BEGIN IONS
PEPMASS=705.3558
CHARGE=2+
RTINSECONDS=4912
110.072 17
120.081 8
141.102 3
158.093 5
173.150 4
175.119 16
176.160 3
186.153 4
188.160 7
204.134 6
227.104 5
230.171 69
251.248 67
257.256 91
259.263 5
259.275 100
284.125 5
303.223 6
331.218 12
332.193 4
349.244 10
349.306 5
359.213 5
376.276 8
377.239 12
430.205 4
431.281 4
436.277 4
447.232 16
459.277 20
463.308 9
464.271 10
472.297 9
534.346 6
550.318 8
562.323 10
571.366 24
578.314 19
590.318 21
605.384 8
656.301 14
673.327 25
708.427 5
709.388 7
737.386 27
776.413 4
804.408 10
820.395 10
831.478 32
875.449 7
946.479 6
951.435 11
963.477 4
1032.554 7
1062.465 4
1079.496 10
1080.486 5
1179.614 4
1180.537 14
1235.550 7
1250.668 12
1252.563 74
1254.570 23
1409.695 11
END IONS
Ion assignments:
120.081,immonium F
158.093,y1-17
175.119,y1
230.171,whole tag
284.125,internal PEG
303.223,a1
331.218,b1
430.205,y5-17
431.281,a2
447.232,y5
459.277,b2
562.323,a3
590.318,b3
656.301,y7-17
673.327,y7
709.388,a4
737.386,b4
820.395,y8
951.435,y9
963.477,b6
1062.465,y10-17
1079.496,y10
Potential peptides: {"(tmt)-TQMFPEGGSAR": "99%"}
Modified residues: a TMT 6/10/11-plex tag on the N-terminus
Chemical formula: C57[13C]4H97N16[15N]O19S
Calculated monoisotopic mass: 1408.6972 Da
Mass error: -0.1 ppm
Matched intensity: 31%
Bonds covered: 6 of 10
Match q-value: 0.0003
Protein match: Neural cell adhesion molecule (MGAL_10B029499, A0A8B6EE91)
Location: 132-142
Species: Mytilus galloprovincialis
Precursor neutral mass: 1408.697 Da
Residues whose order the peaks leave open: P5-E6, G7-A10
Another precursor seems to contribute: (tmt)-FSNPEAASK(tmt), charge 2, m/z 704.90; its peaks: y1 376.276, y2 463.308, b2 464.271, y3 534.346, b3 578.314, y4 605.384, b5 804.408, y6 831.478, b6 875.449, b7 946.479, y8 1032.554

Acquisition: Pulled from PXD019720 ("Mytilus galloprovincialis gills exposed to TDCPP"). This sample is of Mytilus galloprovincialis origin. Conditions of this sample: run type: fraction series; material: gills; mixed conditions: control, solvent control (acetone) and TDCPP 10 µg/L at 7 and 28 days; extract: high pH reversed-phase peptide fraction; fraction: fraction 4. The peptides result from digestion with trypsin. Acquisition was done on LTQ Orbitrap Elite.